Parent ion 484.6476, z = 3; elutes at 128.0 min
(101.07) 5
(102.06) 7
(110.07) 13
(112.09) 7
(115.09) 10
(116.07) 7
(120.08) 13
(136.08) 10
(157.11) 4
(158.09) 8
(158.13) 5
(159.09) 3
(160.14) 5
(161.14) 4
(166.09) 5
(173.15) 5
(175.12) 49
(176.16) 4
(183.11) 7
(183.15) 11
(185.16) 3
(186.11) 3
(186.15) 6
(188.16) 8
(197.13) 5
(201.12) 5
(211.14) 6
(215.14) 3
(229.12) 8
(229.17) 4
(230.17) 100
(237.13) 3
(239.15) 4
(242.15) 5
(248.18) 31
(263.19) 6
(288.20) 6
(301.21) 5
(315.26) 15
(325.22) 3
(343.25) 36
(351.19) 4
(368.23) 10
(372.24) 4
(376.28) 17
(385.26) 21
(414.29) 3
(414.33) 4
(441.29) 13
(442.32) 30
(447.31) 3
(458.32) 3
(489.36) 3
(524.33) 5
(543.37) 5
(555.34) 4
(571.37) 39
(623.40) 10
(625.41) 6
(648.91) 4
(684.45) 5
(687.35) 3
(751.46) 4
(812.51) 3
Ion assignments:
175.12	y1
288.20	y2
385.26	y3
441.29	y7^2
555.34	y9^2
343.25	b1
442.32	b2
571.37	b3
684.45	b4
812.51	b5
157.11	y1-H2O
158.09	y1-NH3
368.23	y3-NH3
524.33	y4-NH3
623.40	y5-NH3
751.46	y6-NH3
315.26	a1
414.33	a2
543.37	a3
183.15	int(PI-CO)
201.12	int(VE-CO)
211.14	int(PI)
229.12	int(VE)
242.15	int(LQ)
101.07	Imm-Q
102.06	Imm-E
112.09	Imm-R-NH3
230.17	cleaved tag
Sequences that fit:
  [TMT6plex]-LVELQVRPIR, 99%
Chemical formula: C63[13C]4H119N18[15N]O16
Calculated mass: 1450.9187 Da
Precursor mass error: +1.6 ppm
Share of listed intensity explained: 65%
Bond coverage: 8 of 9
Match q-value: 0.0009
Residues the ladder does not order: V6-R7

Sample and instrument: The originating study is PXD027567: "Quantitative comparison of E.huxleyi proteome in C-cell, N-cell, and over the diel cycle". organism=Emiliania huxleyi. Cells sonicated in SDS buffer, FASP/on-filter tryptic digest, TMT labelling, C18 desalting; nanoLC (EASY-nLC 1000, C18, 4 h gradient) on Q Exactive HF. Proteolytic enzyme: trypsin. Mass spectrometer: Q Exactive HF. Fragmentation method: HCD.